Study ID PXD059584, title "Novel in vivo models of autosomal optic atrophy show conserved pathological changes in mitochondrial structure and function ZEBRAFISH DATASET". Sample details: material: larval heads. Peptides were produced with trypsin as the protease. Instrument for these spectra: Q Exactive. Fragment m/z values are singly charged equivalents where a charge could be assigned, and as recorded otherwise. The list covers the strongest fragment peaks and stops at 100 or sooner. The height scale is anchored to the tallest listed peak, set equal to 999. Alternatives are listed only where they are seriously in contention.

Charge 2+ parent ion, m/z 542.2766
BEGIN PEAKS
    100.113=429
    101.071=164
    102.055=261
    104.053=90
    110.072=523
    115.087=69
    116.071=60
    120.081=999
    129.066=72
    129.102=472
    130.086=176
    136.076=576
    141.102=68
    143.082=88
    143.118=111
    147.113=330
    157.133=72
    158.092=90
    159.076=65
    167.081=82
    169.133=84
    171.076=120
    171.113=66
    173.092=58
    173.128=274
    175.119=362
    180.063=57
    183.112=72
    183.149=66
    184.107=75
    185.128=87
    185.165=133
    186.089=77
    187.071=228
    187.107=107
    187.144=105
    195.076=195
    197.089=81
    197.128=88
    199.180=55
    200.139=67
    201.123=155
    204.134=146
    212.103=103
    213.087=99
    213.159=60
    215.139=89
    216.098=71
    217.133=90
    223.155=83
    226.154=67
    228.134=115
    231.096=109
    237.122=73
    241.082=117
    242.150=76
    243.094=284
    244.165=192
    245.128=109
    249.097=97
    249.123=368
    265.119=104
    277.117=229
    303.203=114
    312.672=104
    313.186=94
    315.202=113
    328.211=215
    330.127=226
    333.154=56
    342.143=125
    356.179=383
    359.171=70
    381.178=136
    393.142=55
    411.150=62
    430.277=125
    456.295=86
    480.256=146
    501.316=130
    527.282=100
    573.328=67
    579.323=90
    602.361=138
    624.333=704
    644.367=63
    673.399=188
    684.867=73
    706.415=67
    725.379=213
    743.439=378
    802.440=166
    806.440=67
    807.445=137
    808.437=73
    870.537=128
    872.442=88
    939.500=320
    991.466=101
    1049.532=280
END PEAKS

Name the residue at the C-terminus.
K, that is, lysine.

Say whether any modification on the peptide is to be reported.
The answer is no.

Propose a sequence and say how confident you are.
NPFTPPDAPK
Confidence: 99%
Runners-up: none in contention

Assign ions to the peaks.
y1 (147.113), y2 (244.165), y3 (315.202), y5 (527.282), y6 (624.333), y6^2 (312.672), y7 (725.379), y8 (872.442), b2 (212.103), b3 (359.171), y1-18 (129.102), y1-17 (130.086), y2-18 (226.154), b2-17 (195.076), b3-17 (342.143), a2 (184.107), int. PPDA (381.178), imm. F (120.081)